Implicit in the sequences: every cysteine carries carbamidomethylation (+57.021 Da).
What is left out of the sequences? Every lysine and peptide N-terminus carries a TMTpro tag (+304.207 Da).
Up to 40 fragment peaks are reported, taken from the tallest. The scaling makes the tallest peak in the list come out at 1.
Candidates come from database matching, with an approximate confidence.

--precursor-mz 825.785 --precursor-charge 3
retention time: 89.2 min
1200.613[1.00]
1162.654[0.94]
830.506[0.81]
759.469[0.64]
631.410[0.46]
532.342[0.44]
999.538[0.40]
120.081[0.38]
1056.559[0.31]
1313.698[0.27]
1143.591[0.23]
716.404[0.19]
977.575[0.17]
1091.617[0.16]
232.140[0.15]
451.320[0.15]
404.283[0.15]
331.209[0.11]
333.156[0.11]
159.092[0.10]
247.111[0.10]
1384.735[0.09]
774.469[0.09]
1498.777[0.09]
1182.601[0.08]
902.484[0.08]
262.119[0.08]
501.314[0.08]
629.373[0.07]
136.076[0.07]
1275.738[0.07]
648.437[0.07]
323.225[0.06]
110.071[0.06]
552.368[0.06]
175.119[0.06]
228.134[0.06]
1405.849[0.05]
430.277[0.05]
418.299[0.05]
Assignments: [(175.119, "y1+ +R"), (232.140, "y2+ +G"), (331.209, "y3+ +V"), (430.277, "y4+ +V"), (501.314, "y5+ +A"), (629.373, "y6+ +Q"), (716.404, "y7+ +S"), (902.484, "y8+ +W"), (999.538, "y9+ +P"), (1056.559, "y10+ +G"), (1143.591, "y11+ +S"), (1200.613, "y12+ +G"), (1313.698, "y13+ +I"), (1384.735, "y14+ +A"), (1498.777, "y15+ +N"), (404.283, "b1+ +V"), (532.342, "b2+ +Q"), (631.410, "b3+ +V"), (759.469, "b4+ +Q"), (830.506, "b5+ +A"), (977.575, "b6+ +F"), (1091.617, "b7+ +N"), (1162.654, "b8+ +A"), (1275.738, "b9+ +I"), (1182.601, "y12-H2O+"), (228.134, "int QV"), (262.119, "int FN"), (333.156, "int AFN"), (120.081, "immonium F"), (159.092, "immonium W")]
Ranking:
- VQVQAFNAIGSGPWSQAVVGR (secure)
Molecular formula: C105[13C]7H176N30[15N]2O31
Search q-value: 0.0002
Protein's organism: Rattus norvegicus
Measured neutral mass: 2474.333 Da
Residues the ladder does not order: none

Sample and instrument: The specimen is from Rattus norvegicus. Sample details: material: hippocampus; time: young adult (8 weeks old at start); tmt mix: ethanol gavage and water gavage rats; fraction: 16. Digestion was done with trypsin. Instrument used: Q Exactive HF.